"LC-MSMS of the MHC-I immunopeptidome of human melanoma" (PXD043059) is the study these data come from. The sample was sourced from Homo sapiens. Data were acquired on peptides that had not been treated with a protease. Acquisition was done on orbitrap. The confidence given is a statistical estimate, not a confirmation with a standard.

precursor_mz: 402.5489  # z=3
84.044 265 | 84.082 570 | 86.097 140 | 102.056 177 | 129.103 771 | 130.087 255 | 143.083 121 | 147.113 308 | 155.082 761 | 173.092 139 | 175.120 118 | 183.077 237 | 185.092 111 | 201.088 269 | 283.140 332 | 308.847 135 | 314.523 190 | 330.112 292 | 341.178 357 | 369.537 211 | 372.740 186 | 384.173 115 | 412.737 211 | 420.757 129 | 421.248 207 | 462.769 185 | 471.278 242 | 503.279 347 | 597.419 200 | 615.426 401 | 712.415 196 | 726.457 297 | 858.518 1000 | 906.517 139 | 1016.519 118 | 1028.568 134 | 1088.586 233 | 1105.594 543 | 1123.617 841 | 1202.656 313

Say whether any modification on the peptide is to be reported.
Yes. Reportable: oxidation on M3.

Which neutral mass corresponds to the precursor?
It comes to 1204.625 Da, via (m/z − 1.00728) × 3.

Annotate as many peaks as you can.
147.113 (y1 +K) | 615.426 (y5) | 372.740 (y6²⁺ +E) | 858.518 (y7 +N) | 503.279 (y8²⁺ +M(ox)) | 201.088 (b2 +EA) | 129.103 (y1-H2O) | 130.087 (y1-NH3) | 726.457 (y6-H2O) | 420.757 (y7-H2O²⁺) | 421.248 (y7-NH3²⁺) | 471.278 (y8-CH4SO²⁺) | 183.077 (b2-H2O) | 330.112 (b3-H2O) | 102.056 (a1) | 173.092 (a2) | 84.044 (imm. E-H2O) | 84.082 (imm. K-NH3) | 86.097 (imm. L/I)

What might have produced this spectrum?
EAM(ox)NEIRAKK
Confidence: 99%

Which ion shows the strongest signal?
m/z 858.518 is due to y7, that is, the last 7 residues (NEIRAKK), charge 1+.